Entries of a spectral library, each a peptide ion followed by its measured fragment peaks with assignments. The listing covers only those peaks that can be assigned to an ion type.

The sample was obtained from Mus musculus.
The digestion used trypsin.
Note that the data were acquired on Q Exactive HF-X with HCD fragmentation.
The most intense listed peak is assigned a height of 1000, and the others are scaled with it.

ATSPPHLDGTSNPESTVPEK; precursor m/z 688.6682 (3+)
145.097 ... 100 "a2"
147.113 ... 139 "y1"
155.081 ... 112 "b2-H2O"
173.092 ... 177 "b2"
199.108 ... 201 "int(PE-CO)"
227.103 ... 281 "int(PE)"
242.113 ... 107 "b3-H2O"
314.132 ... 87 "int(PES)"
355.199 ... 73 "y3-H2O"
373.208 ... 1000 "y3"
443.729 ... 633 "y8++"
472.276 ... 76 "y4"
514.249 ... 98 "int(PESTV)"
660.359 ... 395 "y6"
789.399 ... 194 "y7"
868.439 ... 100 "y8-H2O"
876.411 ... 80 "b9"
886.444 ... 542 "y8"
902.942 ... 89 "y17++"
946.441 ... 73 "y18++"
1046.492 ... 74 "b11-H2O"
1064.510 ... 93 "b11"
1160.523 ... 92 "b12-H2O"
1178.537 ... 252 "b12"
Estimated probability: 0.99

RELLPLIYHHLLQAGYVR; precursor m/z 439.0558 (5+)
175.119 ... 338 "y1"
274.187 ... 183 "y2"
286.151 ... 296 "b2"
371.240 ... 435 "a3"
399.235 ... 1000 "b3"
437.252 ... 236 "y3"
494.273 ... 331 "y4"
512.319 ... 357 "b4"
528.801 ... 146 "y9++"
565.312 ... 228 "y5"
693.372 ... 183 "y6"
806.444 ... 191 "y7"
Estimated probability: 0.99

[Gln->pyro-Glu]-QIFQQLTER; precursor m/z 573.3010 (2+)
84.045 ... 64 "a1"
86.097 ... 224 "imm(L/I)"
101.071 ... 73 "imm(Q)"
120.081 ... 1000 "imm(F)"
175.119 ... 182 "y1"
197.128 ... 88 "a2"
276.134 ... 202 "int(FQ)"
304.161 ... 118 "y2"
372.190 ... 86 "b3"
378.703 ... 118 "y6-H2O++"
404.193 ... 62 "int(FQQ)"
405.208 ... 288 "y3"
518.292 ... 258 "y4"
629.330 ... 120 "y5-NH3"
646.353 ... 489 "y5"
757.375 ... 103 "y6-NH3"
774.404 ... 185 "y6"
921.480 ... 56 "y7"
Estimated probability: 0.99